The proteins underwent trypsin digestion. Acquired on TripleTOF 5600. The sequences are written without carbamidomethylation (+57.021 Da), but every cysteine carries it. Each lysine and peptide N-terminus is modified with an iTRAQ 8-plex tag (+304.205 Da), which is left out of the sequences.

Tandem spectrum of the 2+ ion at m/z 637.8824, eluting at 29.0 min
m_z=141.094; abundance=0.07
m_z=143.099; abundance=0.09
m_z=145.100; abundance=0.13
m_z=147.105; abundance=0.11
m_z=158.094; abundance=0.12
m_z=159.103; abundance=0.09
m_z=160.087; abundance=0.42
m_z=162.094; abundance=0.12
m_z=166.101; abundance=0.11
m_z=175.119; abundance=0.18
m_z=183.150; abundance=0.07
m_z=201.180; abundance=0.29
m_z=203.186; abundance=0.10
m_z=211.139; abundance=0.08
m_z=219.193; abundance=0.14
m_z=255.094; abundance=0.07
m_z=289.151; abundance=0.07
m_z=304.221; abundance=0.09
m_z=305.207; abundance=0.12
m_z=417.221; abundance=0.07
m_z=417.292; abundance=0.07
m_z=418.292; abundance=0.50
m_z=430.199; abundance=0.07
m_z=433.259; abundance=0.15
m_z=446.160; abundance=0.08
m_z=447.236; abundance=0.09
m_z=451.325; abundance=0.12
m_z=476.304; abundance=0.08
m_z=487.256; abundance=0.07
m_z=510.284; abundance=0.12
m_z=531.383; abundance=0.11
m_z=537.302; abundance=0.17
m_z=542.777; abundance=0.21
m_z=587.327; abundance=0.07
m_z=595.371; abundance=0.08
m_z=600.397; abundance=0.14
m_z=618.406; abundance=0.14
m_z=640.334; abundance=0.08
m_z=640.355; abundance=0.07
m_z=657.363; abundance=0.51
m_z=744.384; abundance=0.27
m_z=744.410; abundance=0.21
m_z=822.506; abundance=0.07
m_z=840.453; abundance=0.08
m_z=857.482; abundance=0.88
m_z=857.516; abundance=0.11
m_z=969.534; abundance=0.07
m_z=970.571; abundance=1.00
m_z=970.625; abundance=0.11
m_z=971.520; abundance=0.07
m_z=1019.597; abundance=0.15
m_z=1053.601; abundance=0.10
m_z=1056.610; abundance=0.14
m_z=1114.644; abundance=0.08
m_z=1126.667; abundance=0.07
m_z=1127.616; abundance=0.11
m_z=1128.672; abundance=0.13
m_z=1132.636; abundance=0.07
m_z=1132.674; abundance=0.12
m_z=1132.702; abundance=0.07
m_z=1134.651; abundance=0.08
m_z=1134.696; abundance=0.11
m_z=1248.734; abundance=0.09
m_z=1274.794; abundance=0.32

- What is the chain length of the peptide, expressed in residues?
  It has 9 residues.

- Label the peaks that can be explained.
  857.482 -> y(8), 657.363 -> y(6), 418.292 -> b(1), 744.410 -> y(7), 175.119 -> y(1), 600.397 -> b(3)-H2O, 618.406 -> b(3), 158.094 -> y(1)-NH3, 531.383 -> b(2), 447.236 -> y(4), 840.453 -> y(8)-NH3, 640.334 -> y(6)-NH3, 430.199 -> y(4)-NH3

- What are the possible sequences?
  1. LLSPIASNR | 95%

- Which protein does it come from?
  Ribonucleoprotein PTB-binding 1 (Raver1, Q9CW46), residues 574 to 582 (not unique: other genes encoding it, 1).

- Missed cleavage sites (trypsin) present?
  There are none.